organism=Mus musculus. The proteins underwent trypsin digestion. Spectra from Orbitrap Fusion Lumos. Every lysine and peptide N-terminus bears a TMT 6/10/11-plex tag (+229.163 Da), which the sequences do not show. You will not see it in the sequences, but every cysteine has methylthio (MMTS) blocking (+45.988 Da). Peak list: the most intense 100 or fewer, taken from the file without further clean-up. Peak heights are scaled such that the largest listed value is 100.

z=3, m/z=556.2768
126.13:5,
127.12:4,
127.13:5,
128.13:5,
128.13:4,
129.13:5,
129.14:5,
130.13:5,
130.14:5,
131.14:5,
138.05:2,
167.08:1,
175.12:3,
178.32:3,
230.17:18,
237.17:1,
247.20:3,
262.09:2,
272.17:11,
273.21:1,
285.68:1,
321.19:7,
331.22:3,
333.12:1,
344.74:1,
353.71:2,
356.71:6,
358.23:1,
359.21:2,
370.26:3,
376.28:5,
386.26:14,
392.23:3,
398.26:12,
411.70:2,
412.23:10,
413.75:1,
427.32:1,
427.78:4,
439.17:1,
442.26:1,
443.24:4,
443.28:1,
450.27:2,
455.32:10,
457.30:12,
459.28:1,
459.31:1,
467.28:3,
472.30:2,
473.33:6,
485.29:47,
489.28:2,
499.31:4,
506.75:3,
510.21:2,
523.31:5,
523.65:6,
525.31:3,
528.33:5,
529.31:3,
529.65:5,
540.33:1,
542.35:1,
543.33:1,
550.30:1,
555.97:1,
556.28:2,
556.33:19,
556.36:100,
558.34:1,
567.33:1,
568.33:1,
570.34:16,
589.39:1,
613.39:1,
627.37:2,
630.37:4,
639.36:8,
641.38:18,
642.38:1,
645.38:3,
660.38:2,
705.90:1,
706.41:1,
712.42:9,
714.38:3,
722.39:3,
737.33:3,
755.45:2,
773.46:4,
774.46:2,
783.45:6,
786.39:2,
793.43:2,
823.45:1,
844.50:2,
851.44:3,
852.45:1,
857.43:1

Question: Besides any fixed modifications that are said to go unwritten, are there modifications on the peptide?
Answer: Yep: oxidation on M8 and phosphorylation on S12.

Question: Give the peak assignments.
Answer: y1 at 175.12 | y2 at 272.17 | y3 at 439.17 | y4 at 510.21 | y6 at 737.33 | b1 at 331.22 | b3 at 499.31 | b4 at 570.34 | b5 at 641.38 | b6 at 712.42 | b7 at 783.45 | y4-H3PO4 at 412.23 | y5-H3PO4 at 525.31 | y6-H3PO4 at 639.36 | y7-H3PO4 at 786.39 | y8-H3PO4 at 857.43 | a4 at 542.35 | a5 at 613.39 | precursor+++ at 556.28 | internal AM[+15.9949]N at 333.12 | tag ion at 230.17 | reporter at 126.13 | reporter at 127.12 | reporter at 127.13 | reporter at 128.13 | reporter at 128.13 | reporter at 129.13 | reporter at 129.14 | reporter at 130.13 | reporter at 130.14 | reporter at 131.14 | b5 isotope at 642.38

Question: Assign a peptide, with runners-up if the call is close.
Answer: TPAAAAAM[+15.9949]NLAS[+79.9663]PR
Probability: 99%

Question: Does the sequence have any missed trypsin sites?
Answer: None present.